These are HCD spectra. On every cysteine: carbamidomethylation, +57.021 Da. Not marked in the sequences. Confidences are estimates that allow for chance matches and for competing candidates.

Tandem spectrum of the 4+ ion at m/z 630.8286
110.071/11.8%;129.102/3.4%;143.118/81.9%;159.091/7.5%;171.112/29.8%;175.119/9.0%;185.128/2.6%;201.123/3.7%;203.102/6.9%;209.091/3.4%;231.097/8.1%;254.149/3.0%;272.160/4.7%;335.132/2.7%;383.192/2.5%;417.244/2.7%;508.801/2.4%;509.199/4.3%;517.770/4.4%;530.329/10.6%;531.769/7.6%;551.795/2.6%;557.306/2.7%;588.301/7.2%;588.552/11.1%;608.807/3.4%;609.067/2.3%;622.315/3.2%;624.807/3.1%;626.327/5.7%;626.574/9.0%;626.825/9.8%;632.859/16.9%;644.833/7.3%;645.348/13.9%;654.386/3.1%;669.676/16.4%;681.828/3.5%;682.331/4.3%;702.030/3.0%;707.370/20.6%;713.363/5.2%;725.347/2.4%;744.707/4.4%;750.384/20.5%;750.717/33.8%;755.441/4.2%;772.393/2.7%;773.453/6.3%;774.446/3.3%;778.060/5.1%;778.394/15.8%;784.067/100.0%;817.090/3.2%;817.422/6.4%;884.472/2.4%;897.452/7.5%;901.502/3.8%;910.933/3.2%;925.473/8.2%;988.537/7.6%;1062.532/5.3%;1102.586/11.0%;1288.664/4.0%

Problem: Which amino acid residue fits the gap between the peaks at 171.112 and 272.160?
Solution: For a gap of 101.048, the match is threonine (T), with residue mass 101.048.

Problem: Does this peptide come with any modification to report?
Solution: No modifications to list.

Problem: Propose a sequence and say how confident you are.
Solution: AVTELGRPAAEHWNSQKDLLER - very high

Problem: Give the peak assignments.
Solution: y20+++ at 784.067, a2 at 143.118, y19+++ 13C at 750.717, b2 at 171.112, y18+++ at 707.370, y19+++ at 750.384, y17+++ at 669.676, imm H at 110.071, y20++++ 13C at 588.552, y9 at 1102.586, y4 at 530.329, precursor-NH3++++ 13C at 626.825, precursor-NH3++++ at 626.574, y1 at 175.119, internal TE at 231.097, y8 at 988.537, y15++ at 897.452, imm W at 159.091, y10++ at 644.833, y20++++ at 588.301, internal TE-CO at 203.102, y21+++ 13C at 817.422, y6 at 773.453, precursor-H2O++++ at 626.327, y11++ at 713.363, b3 at 272.160, y6-H2O at 755.441, y10 at 1288.664, y7 at 901.502, internal VT at 201.123, y21+++ at 817.090, b3-H2O at 254.149, b19+++ at 702.030, y3 at 417.244, y9++ at 551.795, b4-H2O at 383.192